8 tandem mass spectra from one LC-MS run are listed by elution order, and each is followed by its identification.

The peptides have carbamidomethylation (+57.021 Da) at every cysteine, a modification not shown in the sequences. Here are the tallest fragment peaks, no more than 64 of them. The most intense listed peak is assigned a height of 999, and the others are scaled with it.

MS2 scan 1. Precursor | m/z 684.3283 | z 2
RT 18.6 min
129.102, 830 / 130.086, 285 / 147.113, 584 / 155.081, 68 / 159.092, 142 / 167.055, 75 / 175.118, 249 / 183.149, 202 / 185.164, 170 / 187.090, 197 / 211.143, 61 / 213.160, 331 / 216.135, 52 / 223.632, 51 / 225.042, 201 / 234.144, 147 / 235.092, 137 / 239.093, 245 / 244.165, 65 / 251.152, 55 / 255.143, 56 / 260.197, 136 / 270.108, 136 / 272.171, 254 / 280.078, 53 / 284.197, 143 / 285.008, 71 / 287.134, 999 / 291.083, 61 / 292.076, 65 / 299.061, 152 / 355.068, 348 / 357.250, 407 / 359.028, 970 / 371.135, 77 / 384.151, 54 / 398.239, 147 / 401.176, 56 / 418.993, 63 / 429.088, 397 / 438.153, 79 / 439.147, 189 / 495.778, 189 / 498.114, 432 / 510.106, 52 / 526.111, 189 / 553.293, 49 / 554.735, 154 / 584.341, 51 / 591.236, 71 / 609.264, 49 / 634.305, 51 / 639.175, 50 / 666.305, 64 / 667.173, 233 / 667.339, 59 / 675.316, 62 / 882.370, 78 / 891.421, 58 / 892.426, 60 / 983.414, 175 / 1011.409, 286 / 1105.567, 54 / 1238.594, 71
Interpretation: MMN[+0.9840]GRPGHEPLK (very strong)
Molecular formula: C57H94N18O17S2; Calculated mass: 1366.6486 Da
Fragment assignments:
129.102: y1-18
130.086: y1-17
147.113: y1
235.092: a2
260.197: y2
357.250: y3
495.778: y9(2+)
553.293: y10(2+)
554.735: b10(2+)
591.236: b5
882.370: b8
983.414: a9
1011.409: b9
1105.567: y10

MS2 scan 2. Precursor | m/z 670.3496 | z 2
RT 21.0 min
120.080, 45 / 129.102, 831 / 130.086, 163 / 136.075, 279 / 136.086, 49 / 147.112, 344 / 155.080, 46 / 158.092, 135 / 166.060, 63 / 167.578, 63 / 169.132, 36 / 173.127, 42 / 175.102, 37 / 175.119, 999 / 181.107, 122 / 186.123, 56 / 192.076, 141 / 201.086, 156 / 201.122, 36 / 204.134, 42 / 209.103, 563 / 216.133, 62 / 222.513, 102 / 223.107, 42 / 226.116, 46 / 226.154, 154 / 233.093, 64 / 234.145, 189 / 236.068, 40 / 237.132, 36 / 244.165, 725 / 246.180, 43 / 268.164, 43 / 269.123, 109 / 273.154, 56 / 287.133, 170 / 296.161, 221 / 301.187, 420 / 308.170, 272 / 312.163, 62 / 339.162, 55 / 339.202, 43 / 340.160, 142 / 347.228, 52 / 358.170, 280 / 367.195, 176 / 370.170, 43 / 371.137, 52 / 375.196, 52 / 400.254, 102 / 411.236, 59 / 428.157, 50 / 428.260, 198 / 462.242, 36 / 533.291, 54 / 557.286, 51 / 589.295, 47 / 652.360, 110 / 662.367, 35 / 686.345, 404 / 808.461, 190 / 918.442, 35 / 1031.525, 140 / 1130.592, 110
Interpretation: AHVLEQQGELSK selected as M+1 (strong)
Molecular formula: C57H95N17O20; Calculated mass: 1337.6939 Da
Fragment assignments:
129.102: y1-18
130.086: y1-17
147.112: y1
181.107: a2
209.103: b2
216.133: y2-18
234.145: y2
308.170: b3
347.228: y3
533.291: y5
557.286: y10-17(2+)
918.442: y8
1031.525: y9
1130.592: y10

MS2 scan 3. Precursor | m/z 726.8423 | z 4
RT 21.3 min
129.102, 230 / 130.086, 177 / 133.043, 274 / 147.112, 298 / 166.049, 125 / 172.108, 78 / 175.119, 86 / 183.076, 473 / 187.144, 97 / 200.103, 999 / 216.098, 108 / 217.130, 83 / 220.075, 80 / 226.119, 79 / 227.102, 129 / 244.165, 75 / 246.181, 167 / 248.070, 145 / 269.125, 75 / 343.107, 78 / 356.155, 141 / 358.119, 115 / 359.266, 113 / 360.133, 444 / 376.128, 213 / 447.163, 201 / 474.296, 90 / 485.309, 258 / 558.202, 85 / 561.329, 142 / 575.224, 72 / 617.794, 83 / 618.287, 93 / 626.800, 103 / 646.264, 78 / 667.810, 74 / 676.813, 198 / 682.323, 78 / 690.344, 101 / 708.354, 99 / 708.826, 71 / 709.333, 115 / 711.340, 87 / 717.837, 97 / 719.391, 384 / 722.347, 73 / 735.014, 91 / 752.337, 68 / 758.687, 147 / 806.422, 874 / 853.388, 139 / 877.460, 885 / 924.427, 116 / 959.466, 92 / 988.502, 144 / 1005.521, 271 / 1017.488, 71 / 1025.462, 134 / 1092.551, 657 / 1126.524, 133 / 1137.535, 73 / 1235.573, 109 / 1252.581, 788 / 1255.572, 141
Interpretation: QSAETIAASQNSDKPSRDPETPQSSGSK selected as M+1 (strong)
Molecular formula: C116H191N37O50; Calculated mass: 2902.3541 Da
Fragment assignments:
129.102: y1-18
130.086: y1-17
147.112: y1
216.098: b2
269.125: b3-18
682.323: y19(3+)
690.344: y7
711.340: y20(3+)
722.347: parent-17(4+)
735.014: y21(3+)
758.687: y22(3+)
1017.488: y10
1137.535: y22(2+)

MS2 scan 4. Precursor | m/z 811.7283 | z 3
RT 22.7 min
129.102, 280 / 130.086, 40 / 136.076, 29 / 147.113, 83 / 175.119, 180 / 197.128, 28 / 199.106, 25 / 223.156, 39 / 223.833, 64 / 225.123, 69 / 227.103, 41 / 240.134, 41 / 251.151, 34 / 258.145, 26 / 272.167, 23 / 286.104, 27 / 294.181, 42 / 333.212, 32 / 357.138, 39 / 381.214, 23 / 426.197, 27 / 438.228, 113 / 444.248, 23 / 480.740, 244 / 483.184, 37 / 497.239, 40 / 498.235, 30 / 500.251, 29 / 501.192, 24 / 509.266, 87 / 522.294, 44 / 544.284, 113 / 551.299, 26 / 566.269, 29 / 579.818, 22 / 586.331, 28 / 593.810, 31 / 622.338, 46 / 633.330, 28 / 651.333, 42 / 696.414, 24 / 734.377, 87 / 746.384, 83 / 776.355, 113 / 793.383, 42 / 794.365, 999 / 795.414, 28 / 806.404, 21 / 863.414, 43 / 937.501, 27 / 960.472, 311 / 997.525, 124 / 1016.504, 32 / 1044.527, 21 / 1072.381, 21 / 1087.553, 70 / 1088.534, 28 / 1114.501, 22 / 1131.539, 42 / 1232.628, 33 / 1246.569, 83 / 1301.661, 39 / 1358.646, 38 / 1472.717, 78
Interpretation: KETARPGFEAVDGNPETNKSER selected as M+1 (very strong)
Molecular formula: C101H162N32O38; Calculated mass: 2431.1728 Da
Fragment assignments:
175.119: y1
240.134: b2-18
258.145: b2
444.248: b8(2+)
480.740: y8(2+)
500.251: b9-17(2+)
544.284: b10(2+)
566.269: y10(2+)
586.331: b5
593.810: b11(2+)
633.330: y5
651.333: b12(2+)
734.377: y6
863.414: y7
960.472: y8
1016.504: b9
1087.553: b10
1114.501: y10-17
1131.539: y10
1246.569: y11
1301.661: b12
1358.646: b13
1472.717: b14

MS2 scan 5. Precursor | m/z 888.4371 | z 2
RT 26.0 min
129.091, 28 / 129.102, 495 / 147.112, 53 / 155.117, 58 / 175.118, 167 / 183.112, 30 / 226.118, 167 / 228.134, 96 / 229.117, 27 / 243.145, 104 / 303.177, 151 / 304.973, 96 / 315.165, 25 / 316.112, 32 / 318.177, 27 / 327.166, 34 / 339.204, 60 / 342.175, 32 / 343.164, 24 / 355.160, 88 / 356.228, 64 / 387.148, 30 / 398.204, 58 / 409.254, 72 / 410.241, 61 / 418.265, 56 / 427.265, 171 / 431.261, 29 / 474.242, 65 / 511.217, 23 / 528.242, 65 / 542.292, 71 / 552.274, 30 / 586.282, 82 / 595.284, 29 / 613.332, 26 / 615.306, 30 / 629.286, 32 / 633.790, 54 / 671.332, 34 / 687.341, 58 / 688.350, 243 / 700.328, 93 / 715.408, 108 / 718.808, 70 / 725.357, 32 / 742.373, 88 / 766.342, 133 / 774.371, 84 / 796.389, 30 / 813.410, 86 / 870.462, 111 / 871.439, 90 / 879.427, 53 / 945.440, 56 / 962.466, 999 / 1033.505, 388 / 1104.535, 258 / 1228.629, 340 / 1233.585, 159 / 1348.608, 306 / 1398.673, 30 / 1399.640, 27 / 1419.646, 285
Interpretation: LNKADEAAPVGNYEQR selected as M+1 (very strong)
Molecular formula: C75H119N23O27; Calculated mass: 1773.8646 Da
Fragment assignments:
175.118: y1
228.134: b2
243.145: internal NK
303.177: y2
315.165: internal KAD
316.112: internal ADE
339.204: b3-17
356.228: b3
387.148: internal ADEA
398.204: b8-18(2+)
409.254: b4-18
410.241: b4-17
427.265: b4
542.292: b5
595.284: y4
671.332: b6
742.373: b7
766.342: y6
774.371: y14(2+)
796.389: b8-17
813.410: b8
879.427: parent-17(2+)
945.440: y8-17
962.466: y8
1033.505: y9
1104.535: y10
1233.585: y11
1348.608: y12
1419.646: y13

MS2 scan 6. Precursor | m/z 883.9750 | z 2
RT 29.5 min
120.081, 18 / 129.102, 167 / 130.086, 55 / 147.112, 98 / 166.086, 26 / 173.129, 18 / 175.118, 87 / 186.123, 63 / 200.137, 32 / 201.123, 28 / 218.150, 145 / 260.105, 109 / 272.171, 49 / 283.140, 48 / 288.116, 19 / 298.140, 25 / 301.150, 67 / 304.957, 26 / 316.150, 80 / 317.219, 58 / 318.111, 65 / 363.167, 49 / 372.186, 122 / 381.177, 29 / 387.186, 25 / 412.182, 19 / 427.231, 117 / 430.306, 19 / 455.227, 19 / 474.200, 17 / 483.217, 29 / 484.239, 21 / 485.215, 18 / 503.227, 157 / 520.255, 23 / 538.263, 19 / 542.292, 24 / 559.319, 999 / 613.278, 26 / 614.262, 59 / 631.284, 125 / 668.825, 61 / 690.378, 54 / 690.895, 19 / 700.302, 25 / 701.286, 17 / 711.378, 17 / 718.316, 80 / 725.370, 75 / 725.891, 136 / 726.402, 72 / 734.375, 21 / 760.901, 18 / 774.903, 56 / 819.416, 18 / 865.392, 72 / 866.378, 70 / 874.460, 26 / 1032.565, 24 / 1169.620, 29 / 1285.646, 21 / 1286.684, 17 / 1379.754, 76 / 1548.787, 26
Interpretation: VTDAPIHTTRDELVAK selected as M+1 (very strong)
Molecular formula: C76H128N22O26; Calculated mass: 1764.9370 Da
Fragment assignments:
129.102: y1-18
130.086: y1-17
147.112: y1
173.129: a2
200.137: y2-18
201.123: b2
218.150: y2
288.116: internal TDA
298.140: b3-18
316.150: b3
317.219: y3
387.186: b4
430.306: y4
484.239: b5
668.825: b12(2+)
690.378: y12(2+)
725.370: b13(2+)
725.891: y13(2+)
734.375: b7
774.903: b14(2+)
874.460: parent-18(2+)
1032.565: y9
1169.620: y10
1379.754: y12
1548.787: b14

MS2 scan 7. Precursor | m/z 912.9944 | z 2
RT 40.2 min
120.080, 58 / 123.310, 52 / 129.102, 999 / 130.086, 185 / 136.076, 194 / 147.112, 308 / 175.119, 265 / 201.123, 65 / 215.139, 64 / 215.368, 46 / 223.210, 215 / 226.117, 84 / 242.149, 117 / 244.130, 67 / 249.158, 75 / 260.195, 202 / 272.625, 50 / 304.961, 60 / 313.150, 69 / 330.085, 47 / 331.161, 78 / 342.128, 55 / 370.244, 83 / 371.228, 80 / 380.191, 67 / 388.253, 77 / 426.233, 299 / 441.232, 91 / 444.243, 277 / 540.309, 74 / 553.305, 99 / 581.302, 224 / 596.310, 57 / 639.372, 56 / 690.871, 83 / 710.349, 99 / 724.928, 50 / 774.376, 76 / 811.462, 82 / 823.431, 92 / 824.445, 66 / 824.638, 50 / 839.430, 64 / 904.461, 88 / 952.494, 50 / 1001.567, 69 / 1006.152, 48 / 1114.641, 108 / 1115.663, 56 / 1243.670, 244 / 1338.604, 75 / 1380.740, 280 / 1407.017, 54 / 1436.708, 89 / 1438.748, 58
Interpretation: SDKLHELEKENLQLK selected as M+1 (very strong)
Molecular formula: C79H134N22O27; Calculated mass: 1822.9789 Da
Fragment assignments:
129.102: y1-18
130.086: y1-17
147.112: y1
242.149: internal LQ
244.130: internal DK
260.195: y2
313.150: b3-18
331.161: b3
370.244: y3-18
371.228: y3-17
380.191: internal LHE
388.253: y3
426.233: b4-18
444.243: b4
553.305: a5
581.302: b5
596.310: b10-18(2+)
690.871: y11(2+)
710.349: b6
774.376: b13-17(2+)
811.462: y13(2+)
823.431: b7
839.430: b14(2+)
1001.567: y8
1114.641: y9
1243.670: y10
1380.740: y11
1436.708: b12

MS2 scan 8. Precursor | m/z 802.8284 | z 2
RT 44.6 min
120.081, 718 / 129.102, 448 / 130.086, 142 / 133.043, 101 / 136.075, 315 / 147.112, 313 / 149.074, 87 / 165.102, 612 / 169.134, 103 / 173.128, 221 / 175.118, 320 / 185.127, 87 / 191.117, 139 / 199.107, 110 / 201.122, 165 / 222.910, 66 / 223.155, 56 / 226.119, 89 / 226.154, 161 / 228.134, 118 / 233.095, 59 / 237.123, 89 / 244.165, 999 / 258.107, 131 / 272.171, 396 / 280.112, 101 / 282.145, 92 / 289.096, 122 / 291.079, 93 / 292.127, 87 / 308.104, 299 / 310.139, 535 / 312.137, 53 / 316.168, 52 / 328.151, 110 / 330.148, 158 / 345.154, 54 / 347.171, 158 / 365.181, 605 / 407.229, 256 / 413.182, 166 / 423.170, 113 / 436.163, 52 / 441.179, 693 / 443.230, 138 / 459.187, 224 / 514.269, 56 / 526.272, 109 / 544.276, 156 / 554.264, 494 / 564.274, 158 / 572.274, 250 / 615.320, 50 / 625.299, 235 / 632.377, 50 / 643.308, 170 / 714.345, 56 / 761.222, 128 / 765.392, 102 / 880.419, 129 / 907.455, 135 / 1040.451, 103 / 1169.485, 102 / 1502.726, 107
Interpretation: FCQECN[+0.9840]NMLYPK (strong)
Molecular formula: C68H101N17O22S3; Calculated mass: 1603.6469 Da
Fragment assignments:
120.081: imm. F
129.102: y1-18
130.086: y1-17
133.043: imm. C(cam)
136.075: imm. Y
147.112: y1
226.154: y2-18
244.165: y2
280.112: a2
308.104: b2
407.229: y3
436.163: b3
765.392: y6
880.419: y7
1040.451: y8
1169.485: y9

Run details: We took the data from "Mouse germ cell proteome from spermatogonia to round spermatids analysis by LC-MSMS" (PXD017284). Sample: Mus musculus. Experimental condition: material: male germ cells; time: round spermatids; fraction: fraction 1. Peptides were generated by digestion with trypsin. Instrument: Q Exactive HF, HCD.